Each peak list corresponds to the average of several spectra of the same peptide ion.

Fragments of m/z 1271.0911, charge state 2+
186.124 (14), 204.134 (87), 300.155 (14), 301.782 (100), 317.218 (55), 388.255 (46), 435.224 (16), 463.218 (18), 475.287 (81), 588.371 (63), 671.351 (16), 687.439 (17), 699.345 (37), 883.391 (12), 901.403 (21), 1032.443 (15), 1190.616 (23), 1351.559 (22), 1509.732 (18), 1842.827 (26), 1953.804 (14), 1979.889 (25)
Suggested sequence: EIGYVHSDMGFDANSC[Carbamidomethyl]AVLSAIGK, probability 99%
Molecular formula: C109H169N29O37S2
Fragment annotation: 186.124 y2-H2O; 204.134 y2; 300.155 b3; 317.218 y3; 388.255 y4; 435.224 a4; 463.218 b4; 475.287 y5; 588.371 y6; 671.351 a6; 687.439 y7; 699.345 b6; 883.391 b8-H2O; 901.403 b8; 1032.443 b9; 1190.616 y12; 1351.559 b12; 1509.732 y15; 1842.827 y18; 1953.804 b18; 1979.889 y19

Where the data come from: Species: Escherichia coli. Fragmentation | HCD.